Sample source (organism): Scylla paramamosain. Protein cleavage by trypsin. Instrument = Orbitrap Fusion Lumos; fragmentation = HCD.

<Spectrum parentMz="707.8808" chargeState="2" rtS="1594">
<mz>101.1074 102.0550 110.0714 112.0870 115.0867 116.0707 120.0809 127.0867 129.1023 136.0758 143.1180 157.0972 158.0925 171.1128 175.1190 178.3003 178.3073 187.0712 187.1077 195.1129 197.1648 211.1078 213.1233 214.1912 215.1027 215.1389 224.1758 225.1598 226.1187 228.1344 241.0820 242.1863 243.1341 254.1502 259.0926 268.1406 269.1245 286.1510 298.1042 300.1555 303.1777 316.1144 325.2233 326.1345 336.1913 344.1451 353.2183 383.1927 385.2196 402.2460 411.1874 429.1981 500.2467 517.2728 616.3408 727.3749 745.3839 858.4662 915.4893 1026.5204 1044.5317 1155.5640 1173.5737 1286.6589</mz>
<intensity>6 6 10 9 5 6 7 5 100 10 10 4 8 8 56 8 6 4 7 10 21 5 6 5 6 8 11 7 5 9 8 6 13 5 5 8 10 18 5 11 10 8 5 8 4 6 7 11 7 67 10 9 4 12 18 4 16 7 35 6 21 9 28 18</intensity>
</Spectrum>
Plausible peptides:
* KLEEGIEVDVQR | 0.99
Chemical formula: C60H103N17O22
Theoretical neutral mass: 1413.7464 Da
Mass error: +0.5 ppm
Bond coverage: 11 of 11
Order not fixed by the main ion series: none
Peaks accounted for:
| m/z | ion |
|---|---|
| 175.1190 | y1 |
| 303.1777 | y2 |
| 402.2460 | y3 |
| 517.2728 | y4 |
| 616.3408 | y5 |
| 745.3839 | y6 |
| 858.4662 | y7 |
| 915.4893 | y8 |
| 1044.5317 | y9 |
| 1173.5737 | y10 |
| 1286.6589 | y11 |
| 242.1863 | b2 |
| 158.0925 | y1-NH3 |
| 286.1510 | y2-NH3 |
| 385.2196 | y3-NH3 |
| 500.2467 | y4-NH3 |
| 727.3749 | y6-H2O |
| 1026.5204 | y9-H2O |
| 1155.5640 | y10-H2O |
| 224.1758 | b2-H2O |
| 225.1598 | b2-NH3 |
| 353.2183 | b3-H2O |
| 101.1074 | a1 |
| 214.1912 | a2 |
| 143.1180 | GI-CO internal |
| 171.1128 | GI internal |
| 187.0712 | EG internal |
| 187.1077 | VD-CO internal |
| 215.1027 | VD internal |
| 215.1389 | LE-CO internal |
| 228.1344 | VQ internal |
| 241.0820 | EE-H2O internal |
| 243.1341 | LE internal |
| 259.0926 | EE internal |
| 298.1042 | EEG-H2O internal |
| 300.1555 | EGI internal |
| 316.1144 | EEG internal |
| 326.1345 | EVD-H2O internal |
| 344.1451 | EVD internal |
| 429.1981 | LEEG internal |
| 102.0550 | E immonium |
| 112.0870 | R-NH3 immonium |